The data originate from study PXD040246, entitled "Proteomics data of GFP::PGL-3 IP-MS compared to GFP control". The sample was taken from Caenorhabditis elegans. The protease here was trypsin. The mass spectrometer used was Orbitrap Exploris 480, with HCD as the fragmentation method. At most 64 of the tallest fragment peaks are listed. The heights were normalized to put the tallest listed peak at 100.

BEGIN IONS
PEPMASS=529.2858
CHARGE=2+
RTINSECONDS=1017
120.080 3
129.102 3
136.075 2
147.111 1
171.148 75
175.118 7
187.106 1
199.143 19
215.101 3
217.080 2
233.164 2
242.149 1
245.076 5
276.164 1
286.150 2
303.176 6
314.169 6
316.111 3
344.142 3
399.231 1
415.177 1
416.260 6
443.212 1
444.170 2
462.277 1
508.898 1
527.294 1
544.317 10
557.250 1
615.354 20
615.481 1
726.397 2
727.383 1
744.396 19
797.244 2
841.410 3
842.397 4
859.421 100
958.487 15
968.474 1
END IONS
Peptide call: VVDEAQIQR
Certainty: high, 99%
Not ruled out: none found
Theoretical neutral mass: 1056.5564 Da
Mass error: +0.6 ppm
Cleavages seen: 8 of 8
Protein: Transcriptional regulator ATRX homolog (xnp-1, Q9U7E0)
Species: Caenorhabditis elegans
Observed mass: 1056.557 Da
Residues the ladder does not order: none
Assigned peaks:
| m/z | ion |
|---|---|
| 171.148 | a2 |
| 175.118 | y1 |
| 187.106 | int VD-CO |
| 199.143 | b2 |
| 215.101 | int VD |
| 217.080 | int DE-CO |
| 242.149 | int QI |
| 245.076 | int DE |
| 286.150 | y2-NH3 |
| 303.176 | y2 |
| 314.169 | b3 |
| 316.111 | int DEA |
| 344.142 | int VDE |
| 399.231 | y3-NH3 |
| 415.177 | int VDEA |
| 416.260 | y3 |
| 443.212 | b4 |
| 444.170 | int DEAQ |
| 527.294 | y4-NH3 |
| 544.317 | y4 |
| 615.354 | y5 |
| 744.396 | y6 |
| 841.410 | y7-H2O |
| 842.397 | y7-NH3 |
| 859.421 | y7 |
| 958.487 | y8 |